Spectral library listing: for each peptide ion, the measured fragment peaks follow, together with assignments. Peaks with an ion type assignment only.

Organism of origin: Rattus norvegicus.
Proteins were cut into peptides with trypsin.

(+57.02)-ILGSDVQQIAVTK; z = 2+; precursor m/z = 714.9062
101.0712 2 immonium Q
129.1022 11 y1-18
130.0862 3 y1-17
143.1177 100 a1
147.1126 5 y1
248.1598 6 y2
256.2015 34 a2
257.1242 4 int(QQ)
258.1444 2 int(LGS)
260.0876 2 int(GSD)
284.1961 5 b2
341.2184 2 b3
347.2288 2 y3
356.1923 1 int(VQQ)
359.1557 2 int(GSDV)
418.2650 6 y4
531.3496 3 y5
886.5317 2 y8
898.4589 2 b8
1145.6135 10 y11
1258.6953 2 y12
ID confidence: probable